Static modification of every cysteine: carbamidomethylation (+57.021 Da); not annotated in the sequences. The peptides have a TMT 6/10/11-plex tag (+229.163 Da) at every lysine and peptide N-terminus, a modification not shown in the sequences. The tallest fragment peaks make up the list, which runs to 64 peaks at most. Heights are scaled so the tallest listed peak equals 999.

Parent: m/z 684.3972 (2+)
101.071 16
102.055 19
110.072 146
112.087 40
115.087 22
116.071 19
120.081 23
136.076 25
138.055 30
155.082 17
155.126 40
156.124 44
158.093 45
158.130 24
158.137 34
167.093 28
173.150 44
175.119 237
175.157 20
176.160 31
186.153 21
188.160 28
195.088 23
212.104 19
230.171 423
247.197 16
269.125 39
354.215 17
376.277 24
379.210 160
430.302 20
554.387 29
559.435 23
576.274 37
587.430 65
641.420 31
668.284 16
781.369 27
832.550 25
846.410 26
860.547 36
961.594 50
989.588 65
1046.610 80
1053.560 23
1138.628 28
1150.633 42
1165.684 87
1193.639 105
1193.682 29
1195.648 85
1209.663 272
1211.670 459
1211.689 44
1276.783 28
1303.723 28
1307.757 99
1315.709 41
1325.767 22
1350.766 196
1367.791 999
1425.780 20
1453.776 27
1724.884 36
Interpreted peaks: 175.119 y1+ +R; 379.210 y3+ +GF; 668.284 y5+ +CE; 781.369 y6+ +I; 587.430 b1+ +K; 860.547 b3+ +IC; 989.588 b4+ +E; 1046.610 b5+ +G; 1193.682 b6+ +F; 158.093 y1-NH3+; 559.435 a1+; 832.550 a3+; 961.594 a4+; 1165.684 a6+; 1367.791 prec+; 102.055 imm(E); 112.087 imm(R-NH3); 120.081 imm(F); 230.171 tag ion
Proposed sequence: KICEGFR
Chance of being right: 0.99
Error: +0.1 ppm | Source protein: V-type proton ATPase 116 kDa subunit a 1 (ATP6V0A1, Q93050) | Protein's organism: Homo sapiens | Neutral mass: 1366.780 Da

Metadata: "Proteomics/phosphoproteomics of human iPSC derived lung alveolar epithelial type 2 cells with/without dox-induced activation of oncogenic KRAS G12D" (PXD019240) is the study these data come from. Organism: Homo sapiens. Sample conditions: strain: iPSC line with NKX2-1 GFP and SFTPC tdTomato reporters; material: iPSC-derived alveolar epithelial type 2 cells; genotype: doxycycline-inducible KRAS G12D in AAVS1; extract: whole proteome; tmt mix: doxycycline vs vehicle. Enzyme: trypsin. What were the spectra measured on? Q Exactive HF-X. Peaks come from MaxQuant's processed lists, in which most multiply charged fragments are given as 1+.